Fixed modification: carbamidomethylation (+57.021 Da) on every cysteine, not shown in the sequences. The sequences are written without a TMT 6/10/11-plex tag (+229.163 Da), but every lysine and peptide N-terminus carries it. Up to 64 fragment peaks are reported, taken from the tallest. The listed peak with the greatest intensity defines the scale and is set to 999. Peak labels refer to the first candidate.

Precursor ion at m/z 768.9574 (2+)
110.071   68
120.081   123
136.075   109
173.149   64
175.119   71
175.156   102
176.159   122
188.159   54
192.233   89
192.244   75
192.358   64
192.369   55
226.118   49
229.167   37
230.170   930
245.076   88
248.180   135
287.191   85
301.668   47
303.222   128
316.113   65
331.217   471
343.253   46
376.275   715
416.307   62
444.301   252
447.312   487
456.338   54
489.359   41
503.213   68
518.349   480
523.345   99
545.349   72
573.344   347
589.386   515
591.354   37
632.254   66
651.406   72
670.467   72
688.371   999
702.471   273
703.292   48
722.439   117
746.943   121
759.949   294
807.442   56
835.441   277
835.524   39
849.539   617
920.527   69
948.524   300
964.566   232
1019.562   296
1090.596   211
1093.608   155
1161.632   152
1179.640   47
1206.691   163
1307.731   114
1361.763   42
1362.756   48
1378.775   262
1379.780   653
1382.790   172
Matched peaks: 376.275: y1, 447.312: y2, 518.349: y3, 589.386: y4, 702.471: y5, 849.539: y6, 964.566: y7, 1093.608: y8, 1206.691: y9, 331.217: b1, 444.301: b2, 573.344: b3, 688.371: b4, 835.441: b5, 948.524: b6, 1019.562: b7, 1090.596: b8, 1161.632: b9, 303.222: a1, 416.307: a2, 545.349: a3, 807.442: a5, 920.527: a6, 759.949: p-H2O++, 245.076: int ED, 120.081: imm. F, 230.170: whole tag
Interpretation: TLEDFLAAAK (confident)
PTMs: only the fixed ones
Formula: C65[13C]8H119N13[15N]2O20
Calculated monoisotopic mass: 1535.8965 Da
Intensity explained: 71%
Backbone bonds with an ion: 9 of 9
Protein's organism: Oceanidesulfovibrio marinus
Stretches of unproven order: none

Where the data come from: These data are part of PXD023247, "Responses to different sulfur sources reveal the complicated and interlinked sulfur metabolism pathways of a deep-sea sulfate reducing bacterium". Taxonomy: Oceanidesulfovibrio marinus. Experimental condition: run type: fraction series; strain: CS1; material: cells. Peptides were produced with trypsin as the protease. The peptide ions were fragmented by HCD; the mass spectrometer was Q Exactive Plus.